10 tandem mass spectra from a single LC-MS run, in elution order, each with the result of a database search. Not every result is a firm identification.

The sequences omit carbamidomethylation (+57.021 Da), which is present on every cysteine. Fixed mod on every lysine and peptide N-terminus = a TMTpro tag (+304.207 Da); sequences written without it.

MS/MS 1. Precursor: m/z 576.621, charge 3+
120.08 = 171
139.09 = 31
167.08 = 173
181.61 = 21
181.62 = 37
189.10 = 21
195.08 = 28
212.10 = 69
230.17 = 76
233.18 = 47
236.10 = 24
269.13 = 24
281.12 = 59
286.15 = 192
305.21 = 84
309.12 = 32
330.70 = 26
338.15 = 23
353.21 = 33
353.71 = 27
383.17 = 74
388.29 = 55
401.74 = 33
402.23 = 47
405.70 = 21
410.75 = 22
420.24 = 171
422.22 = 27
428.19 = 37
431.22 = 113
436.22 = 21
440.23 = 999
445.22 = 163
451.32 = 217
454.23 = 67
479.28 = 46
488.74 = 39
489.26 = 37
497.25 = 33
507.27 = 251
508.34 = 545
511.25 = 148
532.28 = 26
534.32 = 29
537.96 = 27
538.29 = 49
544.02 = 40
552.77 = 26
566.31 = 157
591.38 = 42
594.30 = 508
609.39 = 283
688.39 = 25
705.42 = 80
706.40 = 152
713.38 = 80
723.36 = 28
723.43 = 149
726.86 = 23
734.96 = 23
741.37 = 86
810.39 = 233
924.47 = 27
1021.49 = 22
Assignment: DSSFS(+79.97)PNTGK (0.99)
Annotated peaks:
* 120.08 = imm. F
* 212.10 = PN internal
* 305.21 = whole tag
* 353.21 = y_4-H2O²⁺
* 353.71 = y_4-NH3²⁺
* 401.74 = y_5-H2O²⁺
* 402.23 = y_5-NH3²⁺
* 410.75 = y_5²⁺
* 420.24 = b_1
* 451.32 = y_1
* 479.28 = a_2
* 489.26 = b_2-H2O
* 507.27 = b_2
* 508.34 = y_2
* 566.31 = a_3
* 591.38 = y_3-H2O
* 594.30 = b_3
* 609.39 = y_3
* 705.42 = y_4-H2O
* 706.40 = y_4-NH3
* 713.38 = a_4
* 723.36 = b_4-H2O
* 723.43 = y_4
* 741.37 = b_4
* 810.39 = b_5-H3PO4
* 1021.49 = b_7-H3PO4

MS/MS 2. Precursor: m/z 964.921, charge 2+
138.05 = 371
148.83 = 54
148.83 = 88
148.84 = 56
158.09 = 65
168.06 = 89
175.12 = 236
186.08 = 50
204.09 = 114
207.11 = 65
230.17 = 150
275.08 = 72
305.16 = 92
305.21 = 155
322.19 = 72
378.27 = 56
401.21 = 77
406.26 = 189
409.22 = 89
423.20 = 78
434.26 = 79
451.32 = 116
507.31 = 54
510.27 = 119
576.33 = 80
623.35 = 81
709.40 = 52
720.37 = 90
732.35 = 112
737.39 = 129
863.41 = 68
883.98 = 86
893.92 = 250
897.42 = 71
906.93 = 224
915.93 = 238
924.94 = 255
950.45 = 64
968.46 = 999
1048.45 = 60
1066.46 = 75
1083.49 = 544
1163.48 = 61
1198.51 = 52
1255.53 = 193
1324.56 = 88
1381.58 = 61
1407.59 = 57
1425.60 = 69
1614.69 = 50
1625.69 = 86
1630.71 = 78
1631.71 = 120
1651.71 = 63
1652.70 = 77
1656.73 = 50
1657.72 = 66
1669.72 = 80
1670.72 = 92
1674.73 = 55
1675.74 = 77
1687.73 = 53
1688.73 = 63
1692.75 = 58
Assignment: TTS(+79.97)GDDACNLTSFR (0.99)
Annotated peaks:
* 158.09 = y_1-NH3
* 175.12 = y_1
* 275.08 = CN internal
* 305.16 = y_2-NH3
* 305.21 = whole tag
* 322.19 = y_2
* 378.27 = a_1
* 406.26 = b_1
* 409.22 = y_3
* 507.31 = b_2
* 510.27 = y_4
* 576.33 = b_3-H3PO4
* 623.35 = y_5
* 720.37 = y_6-NH3
* 737.39 = y_6
* 863.41 = b_6-H3PO4
* 897.42 = y_7
* 915.93 = p-H3PO4²⁺
* 950.45 = y_8-H2O
* 968.46 = y_8
* 1066.46 = y_9-NH3
* 1083.49 = y_9
* 1198.51 = y_10
* 1255.53 = y_11
* 1324.56 = y_12-H3PO4
* 1425.60 = y_13-H3PO4

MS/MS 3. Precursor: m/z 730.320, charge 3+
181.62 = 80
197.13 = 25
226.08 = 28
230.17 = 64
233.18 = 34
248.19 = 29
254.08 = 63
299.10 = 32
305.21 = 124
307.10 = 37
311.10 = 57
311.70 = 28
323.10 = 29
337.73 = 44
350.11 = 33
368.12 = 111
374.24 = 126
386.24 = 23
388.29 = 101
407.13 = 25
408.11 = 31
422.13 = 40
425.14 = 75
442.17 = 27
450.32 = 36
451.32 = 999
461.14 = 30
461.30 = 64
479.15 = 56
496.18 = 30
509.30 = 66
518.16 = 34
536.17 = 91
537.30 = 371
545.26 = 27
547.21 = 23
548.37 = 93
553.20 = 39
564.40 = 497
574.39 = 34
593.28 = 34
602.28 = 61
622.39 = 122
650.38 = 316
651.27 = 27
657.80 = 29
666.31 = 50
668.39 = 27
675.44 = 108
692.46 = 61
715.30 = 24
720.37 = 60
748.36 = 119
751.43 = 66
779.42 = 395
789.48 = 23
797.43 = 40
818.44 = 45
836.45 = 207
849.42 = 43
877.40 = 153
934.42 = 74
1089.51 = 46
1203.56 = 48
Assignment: S(+79.97)YLEGS(+79.97)S(+79.97)DNQLK (0.99)
Annotated peaks:
* 305.21 = whole tag
* 451.32 = y_1
* 537.30 = b_2-H3PO4
* 564.40 = y_2
* 650.38 = b_3-H3PO4
* 675.44 = y_3-NH3
* 692.46 = y_3
* 720.37 = a_3
* 748.36 = b_3
* 779.42 = b_4-H3PO4
* 789.48 = y_4-NH3
* 836.45 = b_5-H3PO4
* 877.40 = b_4
* 934.42 = b_5

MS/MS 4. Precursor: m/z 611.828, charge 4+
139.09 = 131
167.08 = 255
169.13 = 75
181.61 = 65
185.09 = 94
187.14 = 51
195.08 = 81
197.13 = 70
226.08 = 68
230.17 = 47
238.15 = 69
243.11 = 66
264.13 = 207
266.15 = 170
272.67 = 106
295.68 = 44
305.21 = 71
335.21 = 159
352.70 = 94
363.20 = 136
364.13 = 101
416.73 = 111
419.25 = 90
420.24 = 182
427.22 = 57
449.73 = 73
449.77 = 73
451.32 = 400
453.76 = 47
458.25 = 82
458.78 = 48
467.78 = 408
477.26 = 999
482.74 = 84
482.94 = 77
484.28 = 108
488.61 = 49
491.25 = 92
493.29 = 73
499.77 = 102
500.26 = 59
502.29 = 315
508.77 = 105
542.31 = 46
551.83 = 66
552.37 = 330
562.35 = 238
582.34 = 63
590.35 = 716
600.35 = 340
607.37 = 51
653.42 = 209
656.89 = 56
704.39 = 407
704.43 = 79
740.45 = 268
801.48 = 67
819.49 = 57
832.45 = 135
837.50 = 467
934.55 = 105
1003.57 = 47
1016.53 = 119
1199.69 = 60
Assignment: DGLNQTTIPVS(+79.97)PPSTTK (0.98)
Annotated peaks:
* 167.08 = PS-H2O internal
* 169.13 = PV-CO internal
* 185.09 = PS internal
* 197.13 = PV internal
* 243.11 = NQ internal
* 305.21 = whole tag
* 364.13 = PVS(+79.97) internal
* 419.25 = y_5²⁺
* 420.24 = b_1
* 451.32 = y_1
* 458.78 = y_6-H2O²⁺
* 467.78 = y_6²⁺
* 477.26 = b_2
* 502.29 = y_7-H3PO4²⁺
* 551.83 = y_8-H3PO4²⁺
* 552.37 = y_2
* 562.35 = a_3
* 590.35 = b_3
* 600.35 = y_9-H3PO4²⁺
* 653.42 = y_3
* 656.89 = y_10-H3PO4²⁺
* 704.39 = b_4
* 740.45 = y_4
* 819.49 = y_5-H2O
* 832.45 = b_5
* 837.50 = y_5
* 934.55 = y_6
* 1003.57 = y_7-H3PO4
* 1016.53 = b_7-H2O
* 1199.69 = y_9-H3PO4

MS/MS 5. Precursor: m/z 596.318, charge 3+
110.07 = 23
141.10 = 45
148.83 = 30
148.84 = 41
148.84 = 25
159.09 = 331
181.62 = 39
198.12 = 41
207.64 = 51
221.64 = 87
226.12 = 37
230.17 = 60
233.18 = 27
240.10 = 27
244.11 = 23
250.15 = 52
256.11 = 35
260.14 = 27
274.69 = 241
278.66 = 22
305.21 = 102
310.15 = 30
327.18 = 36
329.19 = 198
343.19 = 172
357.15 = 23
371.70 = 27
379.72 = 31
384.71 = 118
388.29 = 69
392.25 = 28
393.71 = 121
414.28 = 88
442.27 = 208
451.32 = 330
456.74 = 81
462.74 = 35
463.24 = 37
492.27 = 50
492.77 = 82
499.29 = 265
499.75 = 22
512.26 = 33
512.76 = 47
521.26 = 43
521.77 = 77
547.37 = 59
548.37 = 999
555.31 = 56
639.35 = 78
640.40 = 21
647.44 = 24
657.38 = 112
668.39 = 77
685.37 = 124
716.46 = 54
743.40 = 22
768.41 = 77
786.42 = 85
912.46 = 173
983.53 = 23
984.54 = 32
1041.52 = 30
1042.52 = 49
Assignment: HGWTWS(+79.97)VPK picked at isotope +1 (0.98)
Annotated peaks:
* 110.07 = imm. H
* 159.09 = imm. W
* 221.64 = b_1²⁺
* 244.11 = GW internal
* 250.15 = b_2²⁺
* 274.69 = y_2²⁺
* 305.21 = whole tag
* 343.19 = b_3²⁺
* 384.71 = b_4-H2O²⁺
* 393.71 = b_4²⁺
* 414.28 = a_1
* 442.27 = b_1
* 451.32 = y_1
* 499.29 = b_2
* 521.26 = b_6-H3PO4²⁺
* 521.77 = b_6-H3PO4²⁺ iso1
* 548.37 = y_2
* 647.44 = y_3
* 657.38 = a_3
* 685.37 = b_3
* 716.46 = y_4-H3PO4
* 768.41 = b_4-H2O
* 786.42 = b_4
* 1041.52 = b_6-H3PO4
* 1042.52 = b_6-H3PO4 iso1

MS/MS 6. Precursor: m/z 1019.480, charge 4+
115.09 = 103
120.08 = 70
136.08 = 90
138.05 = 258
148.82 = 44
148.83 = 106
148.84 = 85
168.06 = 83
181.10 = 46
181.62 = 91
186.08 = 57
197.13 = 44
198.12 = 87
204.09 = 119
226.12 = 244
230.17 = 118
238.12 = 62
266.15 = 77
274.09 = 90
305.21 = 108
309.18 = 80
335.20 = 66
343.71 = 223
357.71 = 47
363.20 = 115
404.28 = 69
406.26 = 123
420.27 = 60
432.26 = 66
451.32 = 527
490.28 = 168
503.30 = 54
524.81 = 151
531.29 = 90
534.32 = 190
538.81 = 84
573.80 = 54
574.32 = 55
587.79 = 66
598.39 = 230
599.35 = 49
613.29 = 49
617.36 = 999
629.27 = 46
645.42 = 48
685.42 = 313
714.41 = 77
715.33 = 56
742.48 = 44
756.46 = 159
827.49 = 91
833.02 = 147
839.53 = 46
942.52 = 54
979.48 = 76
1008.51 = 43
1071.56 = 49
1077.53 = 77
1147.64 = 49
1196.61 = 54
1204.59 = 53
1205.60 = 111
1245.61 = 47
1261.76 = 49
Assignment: TQT(+79.97)PPVS(+79.97)PAPQPTEERLPSS(+79.97)PVYEDAASFK (0.60); alternatively TQT(+79.97)PPVS(+79.97)PAPQPTEERLPS(+79.97)SPVYEDAASFK (0.15); alternatively TQT(+79.97)PPVS(+79.97)PAPQPT(+79.97)EERLPSSPVYEDAASFK (0.10)
The peaks do not settle the modification site.
Annotated peaks for the first candidate:
* 120.08 = imm. F
* 136.08 = imm. Y
* 197.13 = PV internal
* 198.12 = PQ-CO internal
* 226.12 = PQ internal
* 266.15 = PAP internal
* 305.21 = whole tag
* 406.26 = b_1
* 451.32 = y_1
* 534.32 = b_2
* 598.39 = y_2
* 613.29 = PTEER internal
* 617.36 = b_3-H3PO4
* 629.27 = PPVS(+79.97)PA internal
* 685.42 = y_3
* 714.41 = b_4-H3PO4
* 715.33 = b_3
* 756.46 = y_4
* 827.49 = y_5
* 942.52 = y_6
* 1008.51 = b_6
* 1071.56 = y_7
* 1077.53 = b_7-H3PO4
* 1245.61 = b_9-H3PO4

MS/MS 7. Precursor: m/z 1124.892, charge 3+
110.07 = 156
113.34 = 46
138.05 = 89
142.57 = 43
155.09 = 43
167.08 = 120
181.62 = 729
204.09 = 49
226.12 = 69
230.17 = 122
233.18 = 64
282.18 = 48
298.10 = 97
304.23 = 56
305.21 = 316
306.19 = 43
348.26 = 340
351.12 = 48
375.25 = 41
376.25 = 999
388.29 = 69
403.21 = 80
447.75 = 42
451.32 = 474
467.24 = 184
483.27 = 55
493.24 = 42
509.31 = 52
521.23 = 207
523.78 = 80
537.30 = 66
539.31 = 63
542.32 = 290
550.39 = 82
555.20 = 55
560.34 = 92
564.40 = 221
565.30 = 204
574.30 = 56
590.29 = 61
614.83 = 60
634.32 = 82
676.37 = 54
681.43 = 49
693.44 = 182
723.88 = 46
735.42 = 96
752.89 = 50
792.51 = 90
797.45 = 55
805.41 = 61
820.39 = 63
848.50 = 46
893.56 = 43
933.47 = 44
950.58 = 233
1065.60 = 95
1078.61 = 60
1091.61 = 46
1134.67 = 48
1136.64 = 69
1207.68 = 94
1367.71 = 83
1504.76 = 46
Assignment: APS(+79.97)PTGPALISGAS(+79.97)PVHCAADGTVELK picked at isotope +1 (0.50); alternatively APS(+79.97)PTGPALIS(+79.97)GASPVHCAADGTVELK picked at isotope +1 (0.20); alternatively APSPT(+79.97)GPALISGAS(+79.97)PVHCAADGTVELK picked at isotope +1 (0.20); alternatively APSPT(+79.97)GPALIS(+79.97)GASPVHCAADGTVELK picked at isotope +1 (0.10)
The peaks do not settle the modification site.
Annotated peaks for the first candidate:
* 110.07 = imm. H
* 226.12 = GPA internal
* 282.18 = PAL internal
* 298.10 = HC internal
* 305.21 = whole tag
* 348.26 = a_1
* 376.25 = b_1
* 451.32 = y_1
* 537.30 = PTGPAL internal
* 539.31 = PALISG internal
* 542.32 = b_3-H3PO4
* 564.40 = y_2
* 693.44 = y_3
* 752.89 = y_11²⁺
* 792.51 = y_4
* 797.45 = b_6-H3PO4
* 820.39 = b_5-H2O
* 893.56 = y_5
* 950.58 = y_6
* 1078.61 = b_9-H3PO4
* 1136.64 = y_8
* 1207.68 = y_9
* 1367.71 = y_10
* 1504.76 = b_13

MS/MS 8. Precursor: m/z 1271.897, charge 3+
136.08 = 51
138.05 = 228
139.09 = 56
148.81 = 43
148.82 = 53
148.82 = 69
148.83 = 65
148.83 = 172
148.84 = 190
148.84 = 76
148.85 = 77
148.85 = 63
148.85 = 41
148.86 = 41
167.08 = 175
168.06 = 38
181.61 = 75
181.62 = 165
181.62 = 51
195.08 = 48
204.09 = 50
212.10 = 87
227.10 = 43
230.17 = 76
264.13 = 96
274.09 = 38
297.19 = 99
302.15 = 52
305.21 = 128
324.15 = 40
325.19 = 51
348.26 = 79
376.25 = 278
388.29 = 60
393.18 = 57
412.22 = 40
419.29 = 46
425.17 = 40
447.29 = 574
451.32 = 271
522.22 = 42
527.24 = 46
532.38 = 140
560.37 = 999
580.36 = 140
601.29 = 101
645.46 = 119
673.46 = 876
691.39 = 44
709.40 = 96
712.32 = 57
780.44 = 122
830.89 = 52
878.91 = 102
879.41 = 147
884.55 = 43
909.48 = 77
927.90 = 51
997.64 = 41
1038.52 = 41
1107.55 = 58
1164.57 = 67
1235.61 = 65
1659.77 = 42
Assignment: AALIPGGLSDGQFYS(+79.97)PPES(+79.97)EAGS(+79.97)EEAEEK (0.45); alternatively AALIPGGLS(+79.97)DGQFYSPPES(+79.97)EAGS(+79.97)EEAEEK (0.25); alternatively AALIPGGLS(+79.97)DGQFYS(+79.97)PPESEAGS(+79.97)EEAEEK (0.15)
The peaks do not settle the modification site.
Annotated peaks for the first candidate:
* 136.08 = imm. Y
* 212.10 = PGG internal
* 227.10 = PE internal
* 305.21 = whole tag
* 324.15 = PPE internal
* 325.19 = IPGG internal
* 348.26 = a_1
* 376.25 = b_1
* 412.22 = PGGLS internal
* 419.29 = a_2
* 447.29 = b_2
* 451.32 = y_1
* 527.24 = PGGLSD internal
* 532.38 = a_3
* 560.37 = b_3
* 580.36 = y_2
* 645.46 = a_4
* 673.46 = b_4
* 691.39 = y_3-H2O
* 709.40 = y_3
* 780.44 = y_4
* 884.55 = b_7
* 909.48 = y_5
* 927.90 = y_14-H3PO4²⁺
* 997.64 = b_8
* 1038.52 = y_6
* 1107.55 = y_7-H3PO4
* 1164.57 = y_8-H3PO4
* 1235.61 = y_9-H3PO4

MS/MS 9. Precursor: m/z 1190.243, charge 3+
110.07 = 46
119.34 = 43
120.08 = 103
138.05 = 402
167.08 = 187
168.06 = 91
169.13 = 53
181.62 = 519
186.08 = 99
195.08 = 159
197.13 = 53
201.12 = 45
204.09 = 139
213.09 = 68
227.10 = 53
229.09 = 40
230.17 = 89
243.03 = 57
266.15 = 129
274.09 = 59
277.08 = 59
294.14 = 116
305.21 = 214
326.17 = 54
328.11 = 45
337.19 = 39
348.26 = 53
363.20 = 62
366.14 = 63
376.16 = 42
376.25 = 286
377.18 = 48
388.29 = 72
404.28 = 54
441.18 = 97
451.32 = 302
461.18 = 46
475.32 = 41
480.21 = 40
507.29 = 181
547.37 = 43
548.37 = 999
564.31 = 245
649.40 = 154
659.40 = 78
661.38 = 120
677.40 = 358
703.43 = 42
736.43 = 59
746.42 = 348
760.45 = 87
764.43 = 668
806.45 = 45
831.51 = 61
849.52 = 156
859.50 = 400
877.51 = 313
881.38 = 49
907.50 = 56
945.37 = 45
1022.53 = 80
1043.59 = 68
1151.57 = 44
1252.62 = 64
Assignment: AMGISIPS(+79.97)PVM(+15.99)ENNFVDLTEDTEEPK picked at isotope +1 (0.98)
Annotated peaks:
* 120.08 = imm. F
* 169.13 = PV-CO internal
* 197.13 = PV internal
* 201.12 = IS internal
* 227.10 = EP internal
* 229.09 = NN internal
* 277.08 = M(+15.99)E internal
* 305.21 = whole tag
* 348.26 = a_1
* 376.16 = NNF internal
* 376.25 = b_1
* 451.32 = y_1
* 461.18 = PS(+79.97)PV internal
* 507.29 = b_2
* 548.37 = y_2
* 564.31 = b_3
* 649.40 = a_4
* 659.40 = y_3-H2O
* 677.40 = b_4
* 736.43 = a_5
* 746.42 = b_5-H2O
* 764.43 = b_5
* 806.45 = y_4
* 849.52 = a_6
* 859.50 = b_6-H2O
* 877.51 = b_6
* 907.50 = y_5
* 1022.53 = y_6
* 1043.59 = b_8-H3PO4
* 1151.57 = y_7
* 1252.62 = y_8

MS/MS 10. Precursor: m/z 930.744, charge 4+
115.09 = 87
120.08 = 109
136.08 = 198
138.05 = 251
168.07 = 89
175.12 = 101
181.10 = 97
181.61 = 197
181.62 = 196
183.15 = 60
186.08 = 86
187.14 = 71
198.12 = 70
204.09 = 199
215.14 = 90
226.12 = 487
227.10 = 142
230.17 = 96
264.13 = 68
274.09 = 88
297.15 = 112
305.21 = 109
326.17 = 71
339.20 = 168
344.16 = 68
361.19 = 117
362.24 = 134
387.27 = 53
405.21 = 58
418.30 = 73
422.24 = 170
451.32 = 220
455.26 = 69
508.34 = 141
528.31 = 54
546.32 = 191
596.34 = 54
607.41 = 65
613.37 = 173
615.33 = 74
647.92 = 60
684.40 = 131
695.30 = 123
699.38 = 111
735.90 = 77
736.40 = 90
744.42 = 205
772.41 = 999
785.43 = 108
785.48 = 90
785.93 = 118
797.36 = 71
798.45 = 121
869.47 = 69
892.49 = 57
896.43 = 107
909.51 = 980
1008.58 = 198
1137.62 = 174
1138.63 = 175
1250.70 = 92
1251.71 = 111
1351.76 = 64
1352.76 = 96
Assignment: GPSPEPPPS(+79.97)PLQVPTYPQLTLEVPQAPEVLR picked at isotope +2 (0.90)
Annotated peaks:
* 136.08 = imm. Y
* 175.12 = y_1
* 187.14 = LT-CO internal
* 198.12 = PQ-CO internal
* 215.14 = LT internal
* 226.12 = PQ internal
* 227.10 = PE internal
* 297.15 = PQA internal
* 305.21 = whole tag
* 326.17 = EVP internal
* 339.20 = PLQ internal
* 362.24 = b_1
* 387.27 = y_3
* 455.26 = y_8²⁺
* 528.31 = b_3-H2O
* 546.32 = b_3
* 596.34 = y_5-NH3
* 613.37 = y_5
* 684.40 = y_6
* 744.42 = a_5
* 772.41 = b_5
* 869.47 = b_6
* 892.49 = y_8-NH3
* 909.51 = y_8
* 1008.58 = y_9
* 1137.62 = y_10
* 1138.63 = y_10 iso1
* 1250.70 = y_11
* 1251.71 = y_11 iso1
* 1351.76 = y_12
* 1352.76 = y_12 iso1

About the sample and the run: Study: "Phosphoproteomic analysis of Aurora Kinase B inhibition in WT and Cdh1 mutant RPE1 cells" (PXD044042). Organism(s): Homo sapiens. Conditions of this sample: strain: RPE1; material: cells; tmt mix: wild type and Cdh1 mutant, barasertib and untreated. Protein cleavage by trypsin. Which instrument and fragmentation? Orbitrap Eclipse and HCD.